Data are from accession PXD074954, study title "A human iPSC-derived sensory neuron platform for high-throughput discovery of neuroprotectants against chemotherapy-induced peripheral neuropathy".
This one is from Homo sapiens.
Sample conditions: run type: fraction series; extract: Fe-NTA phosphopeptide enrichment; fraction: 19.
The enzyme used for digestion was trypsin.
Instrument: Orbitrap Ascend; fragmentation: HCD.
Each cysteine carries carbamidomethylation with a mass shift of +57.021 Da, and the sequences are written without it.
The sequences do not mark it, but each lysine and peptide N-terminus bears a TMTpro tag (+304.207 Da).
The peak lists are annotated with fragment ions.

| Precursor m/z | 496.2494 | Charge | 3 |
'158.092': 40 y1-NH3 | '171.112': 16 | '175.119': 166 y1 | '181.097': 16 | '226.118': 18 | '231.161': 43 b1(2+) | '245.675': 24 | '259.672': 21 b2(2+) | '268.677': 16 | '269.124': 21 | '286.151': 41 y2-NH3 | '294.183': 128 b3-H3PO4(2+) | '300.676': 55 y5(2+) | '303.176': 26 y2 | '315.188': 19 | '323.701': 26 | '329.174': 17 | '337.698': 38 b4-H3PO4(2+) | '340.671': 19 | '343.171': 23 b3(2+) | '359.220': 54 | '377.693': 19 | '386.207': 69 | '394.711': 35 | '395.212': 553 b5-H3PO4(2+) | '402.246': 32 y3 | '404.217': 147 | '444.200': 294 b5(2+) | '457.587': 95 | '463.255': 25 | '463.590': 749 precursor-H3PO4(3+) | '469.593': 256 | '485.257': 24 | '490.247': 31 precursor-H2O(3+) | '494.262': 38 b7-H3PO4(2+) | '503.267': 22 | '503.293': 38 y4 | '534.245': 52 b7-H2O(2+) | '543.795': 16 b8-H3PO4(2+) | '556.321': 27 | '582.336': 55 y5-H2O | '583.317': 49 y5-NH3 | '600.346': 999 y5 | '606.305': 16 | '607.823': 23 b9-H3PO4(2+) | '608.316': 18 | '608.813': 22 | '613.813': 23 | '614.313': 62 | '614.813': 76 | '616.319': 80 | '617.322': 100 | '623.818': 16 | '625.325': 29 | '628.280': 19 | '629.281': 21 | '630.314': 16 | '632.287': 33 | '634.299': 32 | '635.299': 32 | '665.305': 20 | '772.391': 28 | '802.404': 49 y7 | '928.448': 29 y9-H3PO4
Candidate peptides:
1. RGS[+79.9663]SDPTVQR | 0.99
Formula: C51[13C]7H101N18[15N]2O23P
Mass error: +0.1 ppm
Matched intensity: 69%
Species: Homo sapiens
Neutral mass: 1485.726 Da
Stretches of unproven order: S4-D5